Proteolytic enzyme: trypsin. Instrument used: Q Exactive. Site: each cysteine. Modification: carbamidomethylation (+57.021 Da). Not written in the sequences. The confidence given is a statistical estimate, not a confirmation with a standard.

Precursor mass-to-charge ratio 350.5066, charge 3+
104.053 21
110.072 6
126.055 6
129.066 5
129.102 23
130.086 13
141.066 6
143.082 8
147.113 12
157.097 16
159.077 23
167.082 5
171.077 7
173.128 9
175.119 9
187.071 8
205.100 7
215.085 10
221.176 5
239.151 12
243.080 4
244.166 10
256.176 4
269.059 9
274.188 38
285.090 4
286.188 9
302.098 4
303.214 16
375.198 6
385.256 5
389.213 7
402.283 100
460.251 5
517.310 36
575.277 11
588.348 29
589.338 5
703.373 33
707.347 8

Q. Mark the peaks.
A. immonium M 104.053; y1-H2O 129.102; y1-NH3 130.086; y1 147.113; int DA-CO 159.077; int DA 187.071; int VR 256.176; y2-NH3 286.188; int DAD 302.098; y2 303.214; y3-NH3 385.256; y3 402.283; y4 517.310; y5 588.348; y6 703.373

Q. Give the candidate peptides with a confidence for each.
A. NTMDADVRK (prob. 99%)

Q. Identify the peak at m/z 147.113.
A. m/z 147.113 is identified as y1, representing the last residue (K), charge 1+.